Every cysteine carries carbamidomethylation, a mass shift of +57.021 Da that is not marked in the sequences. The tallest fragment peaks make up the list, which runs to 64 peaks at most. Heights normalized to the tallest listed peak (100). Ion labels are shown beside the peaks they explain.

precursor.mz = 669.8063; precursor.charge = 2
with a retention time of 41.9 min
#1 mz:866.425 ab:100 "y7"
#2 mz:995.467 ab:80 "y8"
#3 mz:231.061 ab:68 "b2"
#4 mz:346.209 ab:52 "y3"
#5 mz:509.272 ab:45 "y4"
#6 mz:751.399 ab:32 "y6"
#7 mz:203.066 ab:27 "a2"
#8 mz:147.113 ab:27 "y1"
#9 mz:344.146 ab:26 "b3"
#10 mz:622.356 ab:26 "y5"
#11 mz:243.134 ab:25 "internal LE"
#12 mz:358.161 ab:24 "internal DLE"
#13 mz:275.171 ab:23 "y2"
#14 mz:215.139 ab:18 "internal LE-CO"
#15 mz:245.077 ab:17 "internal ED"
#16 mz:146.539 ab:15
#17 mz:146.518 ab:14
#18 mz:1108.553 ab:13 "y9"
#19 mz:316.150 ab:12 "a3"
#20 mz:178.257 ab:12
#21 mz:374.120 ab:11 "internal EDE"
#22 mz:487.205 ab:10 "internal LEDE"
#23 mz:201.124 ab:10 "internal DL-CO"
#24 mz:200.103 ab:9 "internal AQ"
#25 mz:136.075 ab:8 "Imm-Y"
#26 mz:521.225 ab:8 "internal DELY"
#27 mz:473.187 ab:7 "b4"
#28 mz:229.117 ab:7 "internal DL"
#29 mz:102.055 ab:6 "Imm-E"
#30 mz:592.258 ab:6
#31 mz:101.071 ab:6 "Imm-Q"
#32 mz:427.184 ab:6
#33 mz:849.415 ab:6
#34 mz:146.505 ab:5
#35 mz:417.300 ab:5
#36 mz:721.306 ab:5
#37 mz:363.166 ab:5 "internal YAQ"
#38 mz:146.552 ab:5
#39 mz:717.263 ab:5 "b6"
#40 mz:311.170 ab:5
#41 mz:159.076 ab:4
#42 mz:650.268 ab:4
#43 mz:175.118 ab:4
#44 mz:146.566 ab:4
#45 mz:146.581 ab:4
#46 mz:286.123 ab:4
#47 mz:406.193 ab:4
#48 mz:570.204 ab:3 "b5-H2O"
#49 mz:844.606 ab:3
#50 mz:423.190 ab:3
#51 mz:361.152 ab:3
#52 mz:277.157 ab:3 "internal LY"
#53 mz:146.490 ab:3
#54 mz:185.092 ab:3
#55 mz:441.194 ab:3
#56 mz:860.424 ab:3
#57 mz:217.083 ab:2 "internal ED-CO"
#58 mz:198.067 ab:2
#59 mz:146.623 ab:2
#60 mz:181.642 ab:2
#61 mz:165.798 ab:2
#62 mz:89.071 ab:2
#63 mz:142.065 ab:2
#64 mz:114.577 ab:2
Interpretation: DDLEDELYAQK, probability 99%
Precursor mass error: -0.5 ppm
Explained intensity: 83%
Measured neutral mass: 1337.598 Da
Cleavage: one end was not made by the enzyme

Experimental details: Experimental condition: material: aldolase protein. Protease: trypsin. The peptide ions were fragmented by HCD.